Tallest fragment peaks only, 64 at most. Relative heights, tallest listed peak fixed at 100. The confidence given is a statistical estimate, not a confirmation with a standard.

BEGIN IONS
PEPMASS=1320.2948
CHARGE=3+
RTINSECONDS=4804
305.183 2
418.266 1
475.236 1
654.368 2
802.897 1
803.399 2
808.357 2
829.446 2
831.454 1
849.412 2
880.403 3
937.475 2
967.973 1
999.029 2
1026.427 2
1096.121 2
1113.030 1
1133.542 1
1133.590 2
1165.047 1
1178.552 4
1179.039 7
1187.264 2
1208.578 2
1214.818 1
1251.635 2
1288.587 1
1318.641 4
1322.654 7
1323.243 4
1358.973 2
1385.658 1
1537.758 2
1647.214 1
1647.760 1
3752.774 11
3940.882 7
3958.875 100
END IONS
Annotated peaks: 305.18 -> y3 +SAK; 418.27 -> y4 +L; 829.45 -> y7 +YTF; 937.48 -> y18++; 1178.55 -> b21++; 3958.88 -> parent
Proposed sequence: DFNPADKIQDLQYFGEFGGVNPSISDSSTYTFLSAK
Assignment confidence: possible, 60%
Observed mass: 3957.863 Da

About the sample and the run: Sample species: Flavobacterium johnsoniae. The sample: medium: CYE medium. The enzyme used for digestion was trypsin. Note that the instrument was timsTOF Pro.